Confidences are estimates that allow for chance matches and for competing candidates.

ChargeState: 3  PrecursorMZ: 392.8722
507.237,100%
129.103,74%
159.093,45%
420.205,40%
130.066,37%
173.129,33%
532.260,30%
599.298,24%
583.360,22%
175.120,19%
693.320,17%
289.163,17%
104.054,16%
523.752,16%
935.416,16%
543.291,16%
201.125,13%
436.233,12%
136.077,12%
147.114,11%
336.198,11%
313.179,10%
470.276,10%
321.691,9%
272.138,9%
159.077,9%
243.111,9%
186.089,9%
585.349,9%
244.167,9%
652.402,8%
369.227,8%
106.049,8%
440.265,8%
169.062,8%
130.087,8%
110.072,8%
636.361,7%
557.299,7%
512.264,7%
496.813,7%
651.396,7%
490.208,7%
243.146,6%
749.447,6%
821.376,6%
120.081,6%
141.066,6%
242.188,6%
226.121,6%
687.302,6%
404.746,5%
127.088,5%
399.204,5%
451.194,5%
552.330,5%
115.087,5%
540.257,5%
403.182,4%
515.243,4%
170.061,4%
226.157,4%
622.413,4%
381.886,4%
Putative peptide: IKNQWSMNR
Confidence in the match: secure
Close rivals: none found
Modifications: none; Molecular formula: C50H81N17O14S; Calculated monoisotopic mass: 1175.5870 Da; Mass error: +6.6 ppm; Explained intensity: 40%; Observed mass: 1175.595 Da; Order not shown by the fragments: none
Fragment assignments: Imm-M = 104.054, Imm-W = 159.093, y1 = 175.120, b2 = 242.188, y2-NH3 = 272.138, y2 = 289.163, y3-NH3 = 403.182, y3 = 420.205, y4-NH3 = 490.208, y4 = 507.237, y8-NH3^2 = 523.752, y8^2 = 532.260, y5 = 693.320, y6 = 821.376, y7 = 935.416

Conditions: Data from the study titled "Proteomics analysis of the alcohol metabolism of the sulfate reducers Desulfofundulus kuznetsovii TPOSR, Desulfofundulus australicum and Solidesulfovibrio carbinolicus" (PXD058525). Cleaved with trypsin. How were the spectra acquired? On Orbitrap Exploris 480, using HCD.